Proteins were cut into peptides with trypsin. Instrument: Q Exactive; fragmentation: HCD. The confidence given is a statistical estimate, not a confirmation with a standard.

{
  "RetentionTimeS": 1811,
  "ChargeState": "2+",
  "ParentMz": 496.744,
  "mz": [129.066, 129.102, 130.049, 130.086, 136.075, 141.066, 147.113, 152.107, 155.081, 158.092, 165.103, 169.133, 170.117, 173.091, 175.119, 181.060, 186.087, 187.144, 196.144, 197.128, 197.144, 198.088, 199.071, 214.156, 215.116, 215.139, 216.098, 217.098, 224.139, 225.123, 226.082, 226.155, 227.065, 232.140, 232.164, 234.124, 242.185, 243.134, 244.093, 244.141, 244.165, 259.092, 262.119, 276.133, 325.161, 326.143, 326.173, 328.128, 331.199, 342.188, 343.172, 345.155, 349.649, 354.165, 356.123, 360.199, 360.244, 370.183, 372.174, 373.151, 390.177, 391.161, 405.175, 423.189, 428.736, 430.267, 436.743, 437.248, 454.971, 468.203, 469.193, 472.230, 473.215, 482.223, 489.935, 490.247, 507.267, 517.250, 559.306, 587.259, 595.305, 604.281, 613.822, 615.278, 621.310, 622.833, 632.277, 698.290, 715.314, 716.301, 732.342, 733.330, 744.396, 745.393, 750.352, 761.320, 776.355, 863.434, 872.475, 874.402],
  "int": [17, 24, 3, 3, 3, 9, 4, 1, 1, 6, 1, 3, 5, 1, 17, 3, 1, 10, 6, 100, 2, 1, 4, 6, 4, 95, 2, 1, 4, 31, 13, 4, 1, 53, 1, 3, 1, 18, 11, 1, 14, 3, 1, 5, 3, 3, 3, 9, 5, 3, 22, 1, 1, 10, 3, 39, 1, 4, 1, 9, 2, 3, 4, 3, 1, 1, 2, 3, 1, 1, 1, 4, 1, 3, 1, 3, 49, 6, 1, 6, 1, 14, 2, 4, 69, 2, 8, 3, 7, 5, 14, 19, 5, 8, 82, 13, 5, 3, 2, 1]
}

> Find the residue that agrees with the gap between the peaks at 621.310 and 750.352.
The difference is 129.042, which corresponds to glutamate (E), residue mass 129.043.

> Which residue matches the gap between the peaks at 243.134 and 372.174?
A difference of 129.040 is observed; it matches glutamate (E), residue mass 129.043.

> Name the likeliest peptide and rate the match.
ELENFQGR
Confidence: 99%
Alternative assignments: none found

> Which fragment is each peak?
* 215.139 = a2
* 750.352 = y6
* 621.310 = y5
* 232.140 = y2
* 507.267 = y4
* 360.199 = y3
* 225.123 = b2-H2O
* 343.172 = y3-NH3
* 733.330 = y6-NH3
* 243.134 = b2
* 175.119 = y1
* 604.281 = y5-NH3
* 732.342 = y6-H2O
* 226.082 = int(EN-H2O)
* 244.093 = int(EN)
* 354.165 = b3-H2O
* 373.151 = int(ENF-H2O)
* 158.092 = y1-NH3
* 276.133 = int(FQ)
* 615.278 = b5-H2O
* 215.116 = y2-NH3
* 234.124 = int(NF-CO)
* 342.188 = y3-H2O
* 391.161 = int(ENF)
* 863.434 = y7
* 390.177 = int(NFQ)
* 216.098 = int(EN-CO)
* 372.174 = b3
* 262.119 = int(NF)
* 469.193 = b4-NH3
* 186.087 = int(QG)

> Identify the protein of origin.
Beta-crystallin B1 (CRYBB1, P53674), residues 65 to 72.

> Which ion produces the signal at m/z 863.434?
The peak at m/z 863.434 belongs to y7, i.e. the last 7 residues (LENFQGR), charge 1+.

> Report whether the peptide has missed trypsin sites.
No missed sites.

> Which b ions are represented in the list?
b2 and b3.